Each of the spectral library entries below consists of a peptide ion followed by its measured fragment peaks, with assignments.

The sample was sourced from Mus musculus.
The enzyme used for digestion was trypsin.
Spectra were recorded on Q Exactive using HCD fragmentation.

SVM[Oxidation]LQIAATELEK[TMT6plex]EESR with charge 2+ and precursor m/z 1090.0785
334.143|100 "b3"
1058.579|96 "p-CH4SO²⁺ isotope"
159.113|69 "a2"
270.144|64 "b3-CH4SO"
262.151|62 "y2"
1491.783|57 "y11"
1058.078|55 "p-CH4SO²⁺"
187.108|54 "b2"
389.185|49 "internal-M[Oxidation]LQ"
325.187|48
233.132|48 "internal-M[Oxidation]L-CO"
877.493|39 "y5"
197.128|37
169.133|36
261.126|34 "internal-M[Oxidation]L"
1420.745|32 "y10"
242.150|29 "internal-LQ"
230.170|27 "intact tag"
1604.862|27 "y12"
965.528|27
1349.709|26 "y9"
447.227|26 "b4"
1119.619|21 "y7"
175.119|21 "y1"
383.229|19 "b4-CH4SO"
391.194|19 "y3"
120.048|17
965.026|16
1006.538|16 "y6"
252.134|16
275.105|15
520.236|15 "y4"
278.153|14
316.133|14 "b3-H2O"
746.394|14 "y11²⁺"
923.511|13 "y14²⁺"
1249.662|12 "y8 isotope"
365.218|12
214.155|12 "internal-LQ-CO"
419.232|12 "a4"
1248.661|12 "y8"
101.071|12 "imm. Q"
956.517|11
511.288|11 "b5-CH4SO"
355.234|11 "internal-LQI"
1049.575|10
575.285|10 "b5"
711.371|10 "y10²⁺ isotope"
388.190|10
858.461|9 "y13-NH3²⁺"
710.874|9 "y10²⁺"
429.216|9 "b4-H2O"
438.270|9
225.123|9
464.253|8
148.042|8
802.935|8 "y12²⁺"
338.208|8
211.108|8
439.251|8
476.249|8
166.086|7
675.359|7 "y9²⁺"
1715.898|7 "y13-NH3"
Reliability: 99%

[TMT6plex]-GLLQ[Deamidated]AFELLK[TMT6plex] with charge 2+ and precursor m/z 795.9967
230.170|100 "intact tag"
376.275|92 "y1"
523.343|45
644.345|41
120.081|38 "imm. F"
693.446|30
642.401|28 "b4"
110.072|26
400.275|24 "b2"
287.192|22 "b1"
757.428|18
489.359|18 "y2"
458.281|16
372.281|15 "a2"
602.445|15 "y3"
136.076|15
989.552|14 "b7"
189.107|9
357.197|8
529.319|8
828.466|8
885.489|7
513.360|7 "b3"
713.439|7 "b5"
188.160|6
176.160|6
806.528|6
451.532|6
636.428|6
329.239|5
511.774|5
731.487|5 "y4"
143.118|5
949.588|5 "y6"
1102.642|5 "b8"
186.088|5
1434.853|5
476.777|5
1589.050|5
186.153|5
116.071|5
660.334|4
677.341|4
173.149|4
476.414|4
260.595|4
199.180|4
266.389|4
149.075|4
195.088|4
103.037|4
294.183|4
140.332|4
329.308|4
Reliability: 99%

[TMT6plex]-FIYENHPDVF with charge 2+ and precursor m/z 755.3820
213.087|100 "internal-PD"
110.072|87 "imm. H"
896.472|53 "b5"
230.170|44 "intact tag"
377.239|39 "b1"
490.323|36 "b2"
782.429|32 "b4"
185.092|21 "internal-PD-CO"
653.386|20 "b3"
312.156|20 "internal-PDV"
494.759|12
868.478|12 "a5"
349.244|12 "a1"
623.310|10 "b8²⁺"
187.108|10 "internal-DV-CO"
462.328|9 "a2"
332.136|8
265.155|8 "y2"
614.797|8 "b8-NH3²⁺"
284.161|7
1005.536|6 "a6"
235.119|6 "internal-HP"
252.109|6 "internal-NH"
517.270|6 "b6²⁺"
503.272|5
376.276|5
166.087|5 "y1"
136.076|5 "imm. Y"
120.081|5 "imm. F"
215.103|5 "internal-DV"
235.083|5
477.235|4 "y4"
141.102|4
851.453|4
224.115|4 "internal-NH-CO"
1033.535|4 "b6"
625.390|4 "a3"
1016.511|4 "b6-NH3"
508.757|4 "b6-NH3²⁺"
266.149|4
175.119|4
188.160|4
207.088|3
799.458|3
102.056|3 "imm. E"
288.203|3
527.299|3
989.539|3
176.160|3
173.150|3
167.082|3
186.153|3
190.062|3
879.450|2 "b5-NH3"
330.166|2
189.077|2
234.135|2
350.147|2 "internal-HPD"
472.301|2
433.297|2
115.087|2
781.433|2
288.146|2
430.138|2
Reliability: 99%

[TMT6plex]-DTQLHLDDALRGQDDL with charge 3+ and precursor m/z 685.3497
110.072|100 "imm. H"
574.304|59 "b3"
687.387|46 "b4"
175.119|45
479.265|19 "internal-LHLD"
659.393|14 "a4"
230.170|13 "intact tag"
398.730|12
412.727|12 "b5²⁺"
463.272|12
345.197|11 "b1"
511.934|10
446.245|9 "b2"
1117.513|9 "y10"
620.298|9
546.309|9 "a3"
887.459|8 "y8"
756.364|8
286.151|8
473.261|8
626.303|7
871.389|7
202.107|7
584.295|7 "b8²⁺"
530.278|7
506.263|7
418.700|6
505.928|6
223.155|6 "internal-LH-CO"
517.607|6
1002.486|6 "y9"
641.336|6
500.596|6
284.185|5
251.150|5 "internal-LH"
1230.599|5 "y11"
614.296|5
112.087|5 "imm. R-NH3"
556.293|5 "b3-H2O"
986.414|4
617.643|4
1099.502|4 "y10-H2O"
409.696|4
229.130|4
157.108|4
511.602|4
984.474|4 "y9-H2O"
302.099|4 "internal-DDA"
774.374|3
459.587|3
158.092|3
376.275|3
459.253|3
611.639|3
418.249|3 "a2"
500.260|3
388.685|3
115.087|3
526.783|3 "b7²⁺"
116.071|3
485.286|3
557.309|3
619.817|3 "b9²⁺"
386.259|3
Reliability: 99%